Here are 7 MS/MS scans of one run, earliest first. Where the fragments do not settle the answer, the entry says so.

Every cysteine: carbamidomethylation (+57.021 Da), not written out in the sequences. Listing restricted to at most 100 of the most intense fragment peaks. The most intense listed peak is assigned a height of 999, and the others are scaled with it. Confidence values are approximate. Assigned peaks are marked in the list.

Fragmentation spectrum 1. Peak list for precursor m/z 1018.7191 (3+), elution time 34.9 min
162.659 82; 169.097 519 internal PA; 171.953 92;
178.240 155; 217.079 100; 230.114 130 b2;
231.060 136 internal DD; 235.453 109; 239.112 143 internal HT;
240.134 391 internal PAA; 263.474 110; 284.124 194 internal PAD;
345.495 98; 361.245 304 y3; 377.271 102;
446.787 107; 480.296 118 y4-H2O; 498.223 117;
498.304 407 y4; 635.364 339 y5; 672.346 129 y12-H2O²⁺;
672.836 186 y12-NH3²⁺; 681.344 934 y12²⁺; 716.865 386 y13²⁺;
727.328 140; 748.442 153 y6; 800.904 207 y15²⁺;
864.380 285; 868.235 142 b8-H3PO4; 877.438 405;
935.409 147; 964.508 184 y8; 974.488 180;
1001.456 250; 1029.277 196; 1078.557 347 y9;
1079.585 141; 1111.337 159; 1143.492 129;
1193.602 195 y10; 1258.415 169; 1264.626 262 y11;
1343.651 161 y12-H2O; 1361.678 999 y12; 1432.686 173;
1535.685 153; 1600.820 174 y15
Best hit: TQS(+79.97)DDS(+79.97)GDDDEEPAAPADNSELHHTLK
Match confidence: 0.95
Monoisotopic mass: 3053.1449 Da; Species: Mus musculus

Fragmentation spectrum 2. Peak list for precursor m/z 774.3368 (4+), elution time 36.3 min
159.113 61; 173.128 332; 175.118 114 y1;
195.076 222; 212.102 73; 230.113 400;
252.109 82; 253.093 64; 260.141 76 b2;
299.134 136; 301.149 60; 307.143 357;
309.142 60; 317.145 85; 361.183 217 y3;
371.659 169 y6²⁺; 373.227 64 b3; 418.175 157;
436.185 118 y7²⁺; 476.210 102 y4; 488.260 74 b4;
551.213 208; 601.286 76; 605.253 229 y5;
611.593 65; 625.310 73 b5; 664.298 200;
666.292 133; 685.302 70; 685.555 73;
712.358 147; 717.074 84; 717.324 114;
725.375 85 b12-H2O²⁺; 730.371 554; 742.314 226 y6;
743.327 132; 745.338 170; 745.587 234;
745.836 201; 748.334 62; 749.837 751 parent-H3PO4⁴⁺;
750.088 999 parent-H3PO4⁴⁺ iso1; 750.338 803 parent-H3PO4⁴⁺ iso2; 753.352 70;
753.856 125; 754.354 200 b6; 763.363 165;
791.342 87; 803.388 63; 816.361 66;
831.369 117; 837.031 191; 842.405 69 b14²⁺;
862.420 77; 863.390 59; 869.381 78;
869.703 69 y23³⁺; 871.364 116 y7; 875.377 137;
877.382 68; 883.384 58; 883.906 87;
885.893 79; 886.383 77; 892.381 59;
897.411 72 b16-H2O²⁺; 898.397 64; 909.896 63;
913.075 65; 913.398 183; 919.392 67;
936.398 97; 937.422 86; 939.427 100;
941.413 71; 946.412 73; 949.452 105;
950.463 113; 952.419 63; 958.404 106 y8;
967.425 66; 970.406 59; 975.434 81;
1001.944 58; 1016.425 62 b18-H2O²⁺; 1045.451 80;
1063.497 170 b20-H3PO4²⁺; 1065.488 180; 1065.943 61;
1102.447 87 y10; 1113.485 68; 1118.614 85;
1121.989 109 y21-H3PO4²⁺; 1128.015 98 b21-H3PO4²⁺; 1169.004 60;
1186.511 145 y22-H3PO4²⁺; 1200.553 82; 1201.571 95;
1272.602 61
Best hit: MKLDHELSLDRESEAGT(+79.97)GSSEHEDGER
Match confidence: 0.40
Competing matches: MKLDHELS(+79.97)LDRESEAGTGSSEHEDGER [0.20]; MKLDHELSLDRES(+79.97)EAGTGSSEHEDGER [0.15]; MKLDHELSLDRESEAGTGS(+79.97)SEHEDGER [0.10]
Localization is not certain.
Species: Mus musculus

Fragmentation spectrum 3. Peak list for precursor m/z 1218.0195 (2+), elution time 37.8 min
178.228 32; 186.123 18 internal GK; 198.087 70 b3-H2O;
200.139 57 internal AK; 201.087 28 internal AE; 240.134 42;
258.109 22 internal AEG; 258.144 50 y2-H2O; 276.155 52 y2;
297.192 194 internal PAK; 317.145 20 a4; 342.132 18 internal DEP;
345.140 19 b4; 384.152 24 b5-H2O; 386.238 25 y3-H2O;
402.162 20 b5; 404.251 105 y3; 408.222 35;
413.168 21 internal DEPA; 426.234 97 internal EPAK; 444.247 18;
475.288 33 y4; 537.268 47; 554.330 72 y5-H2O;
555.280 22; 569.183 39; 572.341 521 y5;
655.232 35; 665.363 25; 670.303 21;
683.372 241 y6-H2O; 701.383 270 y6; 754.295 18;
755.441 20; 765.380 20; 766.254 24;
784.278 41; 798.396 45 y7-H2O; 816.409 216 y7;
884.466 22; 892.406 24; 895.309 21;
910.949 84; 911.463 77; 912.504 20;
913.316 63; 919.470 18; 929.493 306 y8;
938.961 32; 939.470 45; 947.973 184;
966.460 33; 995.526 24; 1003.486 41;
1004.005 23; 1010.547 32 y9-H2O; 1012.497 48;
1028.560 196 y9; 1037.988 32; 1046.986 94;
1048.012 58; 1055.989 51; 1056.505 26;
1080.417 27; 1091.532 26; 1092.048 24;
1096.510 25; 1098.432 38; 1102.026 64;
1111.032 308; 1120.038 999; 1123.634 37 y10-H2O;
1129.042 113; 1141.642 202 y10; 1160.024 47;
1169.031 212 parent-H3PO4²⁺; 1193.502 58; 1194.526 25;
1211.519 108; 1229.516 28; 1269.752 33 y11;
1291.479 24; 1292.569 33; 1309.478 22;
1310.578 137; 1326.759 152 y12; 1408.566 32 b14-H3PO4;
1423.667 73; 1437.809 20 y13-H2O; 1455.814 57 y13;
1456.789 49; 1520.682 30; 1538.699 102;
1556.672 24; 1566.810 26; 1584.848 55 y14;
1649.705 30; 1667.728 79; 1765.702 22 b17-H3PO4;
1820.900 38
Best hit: GSAEGS(+79.97)S(+79.97)DEEGKLVIDEPAKEK
Match confidence: 0.98
Monoisotopic mass: 2434.0190 Da; Species: Mus musculus

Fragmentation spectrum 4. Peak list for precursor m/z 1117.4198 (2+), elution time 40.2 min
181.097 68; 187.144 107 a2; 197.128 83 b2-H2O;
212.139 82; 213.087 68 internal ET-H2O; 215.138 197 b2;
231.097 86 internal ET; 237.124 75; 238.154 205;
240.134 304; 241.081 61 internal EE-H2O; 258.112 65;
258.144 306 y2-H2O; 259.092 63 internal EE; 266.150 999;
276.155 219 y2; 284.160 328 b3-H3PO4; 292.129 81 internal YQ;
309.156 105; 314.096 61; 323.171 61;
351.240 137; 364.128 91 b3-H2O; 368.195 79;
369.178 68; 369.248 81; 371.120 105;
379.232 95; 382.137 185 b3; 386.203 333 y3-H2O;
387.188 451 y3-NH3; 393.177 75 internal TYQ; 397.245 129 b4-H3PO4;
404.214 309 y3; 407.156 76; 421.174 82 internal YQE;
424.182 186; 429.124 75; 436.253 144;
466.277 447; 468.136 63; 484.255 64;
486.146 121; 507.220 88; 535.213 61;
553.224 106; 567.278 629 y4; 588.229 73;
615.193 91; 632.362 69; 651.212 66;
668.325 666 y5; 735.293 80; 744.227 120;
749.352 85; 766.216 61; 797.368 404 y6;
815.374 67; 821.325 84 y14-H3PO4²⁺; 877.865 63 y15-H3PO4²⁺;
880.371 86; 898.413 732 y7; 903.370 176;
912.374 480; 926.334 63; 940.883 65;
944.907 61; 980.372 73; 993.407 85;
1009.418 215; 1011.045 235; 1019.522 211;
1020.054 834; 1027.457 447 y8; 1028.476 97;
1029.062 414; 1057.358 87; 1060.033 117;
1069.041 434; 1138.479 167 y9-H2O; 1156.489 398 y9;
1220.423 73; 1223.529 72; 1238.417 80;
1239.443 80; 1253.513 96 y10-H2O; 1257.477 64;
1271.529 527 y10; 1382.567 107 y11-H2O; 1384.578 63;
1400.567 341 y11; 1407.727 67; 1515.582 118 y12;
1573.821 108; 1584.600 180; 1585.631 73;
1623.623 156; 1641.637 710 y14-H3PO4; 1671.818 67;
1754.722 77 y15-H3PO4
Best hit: LTS(+79.97)IGS(+79.97)DEDEETETYQEK
Match confidence: 0.98
Monoisotopic mass: 2232.8236 Da

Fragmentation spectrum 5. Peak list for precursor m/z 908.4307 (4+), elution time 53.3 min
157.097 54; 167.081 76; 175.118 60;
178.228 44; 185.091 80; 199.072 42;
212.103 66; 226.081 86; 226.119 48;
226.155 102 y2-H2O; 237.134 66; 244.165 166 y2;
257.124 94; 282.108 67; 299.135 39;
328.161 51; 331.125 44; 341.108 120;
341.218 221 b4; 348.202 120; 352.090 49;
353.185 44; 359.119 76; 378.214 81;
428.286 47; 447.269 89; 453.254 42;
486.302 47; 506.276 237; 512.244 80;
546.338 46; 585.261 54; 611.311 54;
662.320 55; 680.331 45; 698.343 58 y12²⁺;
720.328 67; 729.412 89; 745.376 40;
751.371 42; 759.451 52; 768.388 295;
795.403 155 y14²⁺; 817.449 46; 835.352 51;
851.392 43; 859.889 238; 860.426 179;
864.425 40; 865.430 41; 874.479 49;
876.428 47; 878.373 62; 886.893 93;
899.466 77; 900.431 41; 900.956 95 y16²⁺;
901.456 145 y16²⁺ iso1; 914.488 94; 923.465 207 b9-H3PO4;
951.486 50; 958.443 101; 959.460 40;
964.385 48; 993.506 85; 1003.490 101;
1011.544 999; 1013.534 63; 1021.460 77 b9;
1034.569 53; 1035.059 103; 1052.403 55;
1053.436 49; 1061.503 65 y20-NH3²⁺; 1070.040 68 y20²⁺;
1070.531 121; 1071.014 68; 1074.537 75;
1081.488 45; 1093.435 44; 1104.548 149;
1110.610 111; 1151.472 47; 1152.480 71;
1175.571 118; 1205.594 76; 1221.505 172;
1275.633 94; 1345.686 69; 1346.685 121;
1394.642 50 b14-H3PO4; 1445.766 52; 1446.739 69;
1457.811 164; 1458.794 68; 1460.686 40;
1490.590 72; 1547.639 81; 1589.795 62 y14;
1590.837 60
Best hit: GAVIRQNS(+79.97)DPTSEGPGPSPNPPSWVRPDNEAPPK
Match confidence: 0.50

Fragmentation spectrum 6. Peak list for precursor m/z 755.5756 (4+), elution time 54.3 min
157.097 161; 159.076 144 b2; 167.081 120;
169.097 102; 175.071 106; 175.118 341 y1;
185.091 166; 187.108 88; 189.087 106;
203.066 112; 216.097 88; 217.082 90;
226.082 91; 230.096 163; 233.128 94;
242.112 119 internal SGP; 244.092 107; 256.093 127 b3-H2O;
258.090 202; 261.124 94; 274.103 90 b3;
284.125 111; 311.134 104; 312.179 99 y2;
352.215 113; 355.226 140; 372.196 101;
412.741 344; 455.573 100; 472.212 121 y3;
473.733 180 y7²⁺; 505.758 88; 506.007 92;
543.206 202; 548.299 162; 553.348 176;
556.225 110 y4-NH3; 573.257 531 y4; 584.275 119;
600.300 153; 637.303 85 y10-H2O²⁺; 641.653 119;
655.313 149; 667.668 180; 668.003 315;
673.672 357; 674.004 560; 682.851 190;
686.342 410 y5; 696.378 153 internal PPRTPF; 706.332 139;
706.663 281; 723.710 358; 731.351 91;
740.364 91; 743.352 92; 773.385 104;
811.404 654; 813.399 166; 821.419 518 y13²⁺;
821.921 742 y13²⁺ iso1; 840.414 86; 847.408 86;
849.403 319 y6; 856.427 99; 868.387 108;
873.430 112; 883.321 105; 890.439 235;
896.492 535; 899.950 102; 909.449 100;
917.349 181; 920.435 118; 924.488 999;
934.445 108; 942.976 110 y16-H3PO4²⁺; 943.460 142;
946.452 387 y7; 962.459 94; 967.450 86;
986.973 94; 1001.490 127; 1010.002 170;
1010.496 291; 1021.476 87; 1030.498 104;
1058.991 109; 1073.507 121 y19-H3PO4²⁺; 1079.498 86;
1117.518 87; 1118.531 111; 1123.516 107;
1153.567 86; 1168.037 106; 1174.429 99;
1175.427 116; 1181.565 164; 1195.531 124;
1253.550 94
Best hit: ASDSGPSSSSSSSSS(+79.97)PPRTPFPYITCHR
Match confidence: 0.35
Competing matches: ASDSGPSSSSSSS(+79.97)SSPPRTPFPYITCHR [0.15]; ASDSGPSSSSSSSS(+79.97)SPPRTPFPYITCHR [0.10]; ASDSGPSSSSS(+79.97)SSSSPPRTPFPYITCHR [0.05]
Localization is not certain.

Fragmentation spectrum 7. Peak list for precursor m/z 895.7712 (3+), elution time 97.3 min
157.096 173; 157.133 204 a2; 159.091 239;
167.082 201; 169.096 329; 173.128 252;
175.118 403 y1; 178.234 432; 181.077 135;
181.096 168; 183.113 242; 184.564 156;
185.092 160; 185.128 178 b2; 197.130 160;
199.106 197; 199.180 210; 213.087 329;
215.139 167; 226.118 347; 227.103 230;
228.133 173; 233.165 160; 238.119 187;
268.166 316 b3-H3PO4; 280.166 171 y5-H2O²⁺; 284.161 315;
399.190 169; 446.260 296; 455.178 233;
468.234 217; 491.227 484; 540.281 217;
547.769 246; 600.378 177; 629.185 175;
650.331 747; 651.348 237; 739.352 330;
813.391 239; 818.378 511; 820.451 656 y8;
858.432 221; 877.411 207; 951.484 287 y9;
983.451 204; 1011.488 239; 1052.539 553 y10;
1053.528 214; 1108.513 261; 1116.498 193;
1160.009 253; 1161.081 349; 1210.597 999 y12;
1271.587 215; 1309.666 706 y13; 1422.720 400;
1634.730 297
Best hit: LAT(+79.97)PTYGDLNHLVSATMSGVTTSLR
Match confidence: 0.45
Competing matches: LATPTY(+79.97)GDLNHLVSATMSGVTTSLR [0.30]; LATPT(+79.97)YGDLNHLVSATMSGVTTSLR [0.10]
Localization is not certain.
Species: Mus musculus

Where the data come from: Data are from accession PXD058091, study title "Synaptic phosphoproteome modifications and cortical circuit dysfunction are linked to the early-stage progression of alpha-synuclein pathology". The sample was obtained from Mus musculus. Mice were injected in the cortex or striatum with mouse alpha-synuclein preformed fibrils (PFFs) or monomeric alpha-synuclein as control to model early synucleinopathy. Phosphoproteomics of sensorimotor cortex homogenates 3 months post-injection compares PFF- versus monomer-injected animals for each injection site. Sample details: strain: C57; material: sensorimotor cortex homogenate; treatment: alpha-synuclein preformed fibrils; time: 3 months post-injection; extract: phosphopeptide enrichment (PolyMAC). The digesting enzyme was trypsin. Instrument: Orbitrap Fusion Lumos; fragmentation: HCD.